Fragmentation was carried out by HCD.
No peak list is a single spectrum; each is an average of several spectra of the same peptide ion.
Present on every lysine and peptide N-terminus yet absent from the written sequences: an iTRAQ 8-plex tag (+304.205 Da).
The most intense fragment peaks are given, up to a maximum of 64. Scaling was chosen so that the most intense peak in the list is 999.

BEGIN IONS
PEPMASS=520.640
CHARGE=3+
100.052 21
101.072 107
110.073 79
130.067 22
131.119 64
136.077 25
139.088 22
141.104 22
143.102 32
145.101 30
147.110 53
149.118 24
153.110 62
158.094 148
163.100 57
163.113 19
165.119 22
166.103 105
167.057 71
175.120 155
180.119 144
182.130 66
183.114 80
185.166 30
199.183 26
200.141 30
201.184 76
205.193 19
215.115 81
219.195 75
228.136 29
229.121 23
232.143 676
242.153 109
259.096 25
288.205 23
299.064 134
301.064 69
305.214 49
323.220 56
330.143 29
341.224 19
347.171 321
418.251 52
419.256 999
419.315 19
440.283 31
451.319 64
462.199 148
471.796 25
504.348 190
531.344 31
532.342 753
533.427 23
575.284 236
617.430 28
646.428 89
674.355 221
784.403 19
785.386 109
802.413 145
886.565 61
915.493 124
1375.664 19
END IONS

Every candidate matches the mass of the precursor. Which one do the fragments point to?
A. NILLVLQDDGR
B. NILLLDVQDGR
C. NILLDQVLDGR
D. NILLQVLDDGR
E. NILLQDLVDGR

D, that is, NILLQVLDDGR. Matched b and y ions by option: 8 for A, 7 for B, 7 for C, 11 for D and 9 for E.

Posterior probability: 99%
Matched peaks: 101.072: Imm-Q, 158.094: y1-17, 175.120: y1, 200.141: internal-QV-28, 215.115: y2-17, 228.136: internal-QV, 229.121: internal-LD, 232.143: y2, 242.153: internal-LQ, 305.214: whole tag, 330.143: y3-17, 341.224: internal-LQV, 347.171: y3, 419.256: b1, 462.199: y4, 504.348: a2, 532.342: b2, 575.284: y5, 617.430: a3, 674.355: y6, 784.403: y7-18, 785.386: y7-17, 802.413: y7, 886.565: b5, 915.493: y8